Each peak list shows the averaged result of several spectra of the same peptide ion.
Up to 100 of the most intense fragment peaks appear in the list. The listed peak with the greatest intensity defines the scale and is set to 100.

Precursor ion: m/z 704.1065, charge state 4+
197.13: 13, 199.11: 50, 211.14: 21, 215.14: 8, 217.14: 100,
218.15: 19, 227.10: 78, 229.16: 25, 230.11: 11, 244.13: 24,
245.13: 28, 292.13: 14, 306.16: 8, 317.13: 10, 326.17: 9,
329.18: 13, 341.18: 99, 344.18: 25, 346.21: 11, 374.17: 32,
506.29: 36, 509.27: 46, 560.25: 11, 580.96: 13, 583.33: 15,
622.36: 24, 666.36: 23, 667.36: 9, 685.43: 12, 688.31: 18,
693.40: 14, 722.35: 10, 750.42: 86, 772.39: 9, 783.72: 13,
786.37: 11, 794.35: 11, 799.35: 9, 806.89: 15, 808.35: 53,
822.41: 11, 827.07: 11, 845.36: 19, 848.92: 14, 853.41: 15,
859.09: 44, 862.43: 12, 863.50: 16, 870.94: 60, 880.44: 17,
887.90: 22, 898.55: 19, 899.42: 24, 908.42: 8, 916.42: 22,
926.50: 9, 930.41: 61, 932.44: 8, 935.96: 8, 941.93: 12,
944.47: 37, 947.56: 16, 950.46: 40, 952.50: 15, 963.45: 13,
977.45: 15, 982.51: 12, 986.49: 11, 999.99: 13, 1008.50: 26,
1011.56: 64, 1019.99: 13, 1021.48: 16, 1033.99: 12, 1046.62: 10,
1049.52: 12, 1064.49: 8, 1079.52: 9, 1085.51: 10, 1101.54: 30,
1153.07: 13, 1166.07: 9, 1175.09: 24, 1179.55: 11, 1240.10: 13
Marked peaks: 218.15 is y2 +AK, 346.21 is y3 +Q, 509.27 is y4 +Y, 622.36 is y5 +I, 693.40 is y6 +A, 750.42 is y7 +G, 863.50 is y8 +I, 245.13 is b2 +LM, 932.44 is b7, 329.18 is y3-NH3, 786.37 is b6-H2O, 217.14 is a2, 374.17 is int. PEF, 560.25 is int. PEFW, 688.31 is int. PEFWQ
Plausible peptides:
1) LMPEFWQFP(ox)TVSM(ox)GLGPIGAIYQAK | very low
2) LMPEFWQFPTVSM(ox)GLGP(ox)IGAIYQAK | very low
3) LMPEFW(ox)QFPTVSM(ox)GLGPIGAIYQAK | very low
4) LM(ox)PEFWQFPTVSM(ox)GLGPIGAIYQAK | very low
Same sequence; the site is what is uncertain.

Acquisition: Sample from Escherichia coli. Fragmentation by HCD.